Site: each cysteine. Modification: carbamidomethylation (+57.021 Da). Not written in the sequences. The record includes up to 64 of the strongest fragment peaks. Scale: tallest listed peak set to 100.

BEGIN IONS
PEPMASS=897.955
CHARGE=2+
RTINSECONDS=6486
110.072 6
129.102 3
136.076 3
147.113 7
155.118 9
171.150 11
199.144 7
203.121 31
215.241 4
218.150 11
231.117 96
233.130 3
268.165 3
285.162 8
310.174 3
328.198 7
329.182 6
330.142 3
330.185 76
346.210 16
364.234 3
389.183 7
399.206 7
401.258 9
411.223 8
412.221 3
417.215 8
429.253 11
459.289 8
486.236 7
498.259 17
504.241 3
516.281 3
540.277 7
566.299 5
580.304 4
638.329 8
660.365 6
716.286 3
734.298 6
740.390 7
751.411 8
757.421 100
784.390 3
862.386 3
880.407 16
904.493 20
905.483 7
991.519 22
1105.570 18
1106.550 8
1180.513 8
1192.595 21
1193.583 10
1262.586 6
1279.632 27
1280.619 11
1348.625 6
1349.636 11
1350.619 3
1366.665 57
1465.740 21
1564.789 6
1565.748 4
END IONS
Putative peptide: VMVVSSSNSFPSNIQAK 0.99
Modified residues: none | Formula: C77H127N21O26S | Intensity explained: 76% | Bond coverage: 14 of 16 | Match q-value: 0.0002 | From protein: E74 like ETS transcription factor 1 (ELF1, A0A8V0XCD1) | Neutral mass: 1793.895 Da | Order not shown by the fragments: V1-M2, S12-N13
Peak identities: y7 (757.421), b2 (231.117), b3 (330.185), y13 (1366.665), a2 (203.121), y12 (1279.632), y9 (991.519), y11 (1192.595), y14 (1465.740), y8 (904.493), y10 (1105.570), y3 (346.210), b4 (429.253), VV-CO internal (171.150), y13-NH3 (1349.636), y2 (218.150), a4 (401.258), MVVS internal (417.215), y4 (459.289), PSNIQ internal (540.277), y1 (147.113), y7-NH3 (740.390), y3-H2O (328.198), VV internal (199.144), y12-NH3 (1262.586), y3-NH3 (329.182), y6 (660.365), y15 (1564.789), PSNI internal (412.221), b5 (516.281), y1-H2O (129.102)

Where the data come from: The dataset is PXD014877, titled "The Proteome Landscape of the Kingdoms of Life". Recorded for this sample: organism: Gallus gallus; fraction: high-pH fraction 7. Cleaved with trypsin. Precursors were fragmented using HCD; instrument: Q Exactive.